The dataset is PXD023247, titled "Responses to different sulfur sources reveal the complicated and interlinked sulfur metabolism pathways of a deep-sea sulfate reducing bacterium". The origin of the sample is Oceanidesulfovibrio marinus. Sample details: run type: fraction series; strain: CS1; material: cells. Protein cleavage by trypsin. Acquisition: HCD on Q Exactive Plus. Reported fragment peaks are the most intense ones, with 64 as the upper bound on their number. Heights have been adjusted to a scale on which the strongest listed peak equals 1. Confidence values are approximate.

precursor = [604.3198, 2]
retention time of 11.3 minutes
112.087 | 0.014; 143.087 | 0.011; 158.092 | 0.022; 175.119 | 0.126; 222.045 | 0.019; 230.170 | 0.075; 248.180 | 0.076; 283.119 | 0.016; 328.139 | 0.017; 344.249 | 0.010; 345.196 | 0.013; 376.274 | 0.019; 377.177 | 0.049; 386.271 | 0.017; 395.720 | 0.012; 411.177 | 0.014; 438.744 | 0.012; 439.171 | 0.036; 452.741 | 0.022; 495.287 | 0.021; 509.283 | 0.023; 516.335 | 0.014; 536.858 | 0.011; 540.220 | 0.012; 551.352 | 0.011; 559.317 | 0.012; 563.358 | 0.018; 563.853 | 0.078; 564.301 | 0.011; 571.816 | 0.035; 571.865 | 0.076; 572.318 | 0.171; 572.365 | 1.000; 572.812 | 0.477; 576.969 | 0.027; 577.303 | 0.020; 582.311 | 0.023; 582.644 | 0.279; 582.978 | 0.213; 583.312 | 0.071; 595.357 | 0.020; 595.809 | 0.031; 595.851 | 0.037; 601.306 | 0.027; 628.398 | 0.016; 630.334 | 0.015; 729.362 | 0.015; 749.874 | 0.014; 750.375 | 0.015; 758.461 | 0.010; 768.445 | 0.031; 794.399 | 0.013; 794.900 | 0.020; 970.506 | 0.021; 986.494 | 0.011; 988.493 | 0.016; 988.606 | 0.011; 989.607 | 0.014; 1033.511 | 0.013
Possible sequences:
  [+229.1629]-ASQEM[+15.9949]LQR (60%)
  anything else (40%)
Neutral mass: 1206.625 Da
Annotation: 175.119 (y1), 1033.511 (b7), 158.092 (y1-NH3), 572.318 (parent-CH4SO++), 595.809 (parent-NH3++), 112.087 (imm. R-NH3), 230.170 (tag ion)